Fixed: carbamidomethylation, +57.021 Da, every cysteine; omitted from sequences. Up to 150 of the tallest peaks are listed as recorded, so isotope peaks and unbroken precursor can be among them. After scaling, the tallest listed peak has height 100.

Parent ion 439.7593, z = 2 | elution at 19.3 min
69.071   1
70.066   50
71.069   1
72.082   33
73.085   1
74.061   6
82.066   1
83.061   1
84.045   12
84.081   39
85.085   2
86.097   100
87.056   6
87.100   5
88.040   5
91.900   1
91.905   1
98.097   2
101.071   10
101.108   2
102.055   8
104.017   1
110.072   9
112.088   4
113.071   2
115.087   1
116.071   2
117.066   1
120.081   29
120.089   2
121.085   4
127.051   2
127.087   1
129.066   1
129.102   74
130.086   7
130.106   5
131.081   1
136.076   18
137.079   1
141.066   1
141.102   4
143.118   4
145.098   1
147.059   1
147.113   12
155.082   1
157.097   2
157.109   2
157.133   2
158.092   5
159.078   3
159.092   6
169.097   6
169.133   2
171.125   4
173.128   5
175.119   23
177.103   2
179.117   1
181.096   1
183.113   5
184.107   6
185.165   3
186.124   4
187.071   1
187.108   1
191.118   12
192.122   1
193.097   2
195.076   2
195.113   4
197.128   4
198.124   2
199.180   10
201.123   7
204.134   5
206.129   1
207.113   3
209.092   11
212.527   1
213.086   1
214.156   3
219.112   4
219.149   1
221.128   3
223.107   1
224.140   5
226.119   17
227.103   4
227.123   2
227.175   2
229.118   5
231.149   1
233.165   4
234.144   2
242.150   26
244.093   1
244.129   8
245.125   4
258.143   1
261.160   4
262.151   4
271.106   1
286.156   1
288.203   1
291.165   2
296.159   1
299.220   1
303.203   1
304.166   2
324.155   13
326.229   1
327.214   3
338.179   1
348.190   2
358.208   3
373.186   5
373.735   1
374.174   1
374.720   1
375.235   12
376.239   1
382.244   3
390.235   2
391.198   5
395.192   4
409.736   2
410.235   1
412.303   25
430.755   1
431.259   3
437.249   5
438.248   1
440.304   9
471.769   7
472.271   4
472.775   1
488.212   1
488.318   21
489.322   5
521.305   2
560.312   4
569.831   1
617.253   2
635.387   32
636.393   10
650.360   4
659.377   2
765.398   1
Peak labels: 175.119 y1, 262.151 y2, 375.235 y3, 488.318 y4, 635.387 y5, 382.244 y6++, 244.129 b2, 391.198 b3, 157.109 y1-H2O, 158.092 y1-NH3, 245.125 y2-NH3, 358.208 y3-NH3, 373.735 y6-NH3++, 226.119 b2-H2O, 227.103 b2-NH3, 373.186 b3-H2O, 374.174 b3-NH3, 88.040 a1, 430.755 parent-H2O++, 84.081 imm. K-NH3, 86.097 imm. L/I, 101.108 imm. K, 112.088 imm. R-NH3, 120.081 imm. F, 85.085 imm. K-NH3 M+1, 87.100 imm. L/I M+1, 121.085 imm. F M+1, 227.123 b2-H2O M+1, 376.239 y3 M+1, 489.322 y4 M+1, 636.393 y5 M+1
Peptide call: DKFIISR (85%)
PTMs: none
Formula: C40H67N11O11
Calculated monoisotopic mass: 877.5022 Da
Precursor error: +2.2 ppm
Intensity explained: 38%
Bonds covered: 6 of 6
Order not shown by the fragments: none

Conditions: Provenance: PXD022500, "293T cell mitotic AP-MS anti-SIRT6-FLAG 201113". This one is from Homo sapiens. Sample conditions: strain: HEK293T; material: cells; treatment: paclitaxel (mitotic arrest); time: mitosis; medium: DMEM with 10% fetal bovine serum; extract: anti-FLAG immunoprecipitation, in-gel digest. Enzyme used for proteolysis: trypsin. The fragmentation method was HCD, and the measurements were made on Q Exactive HF.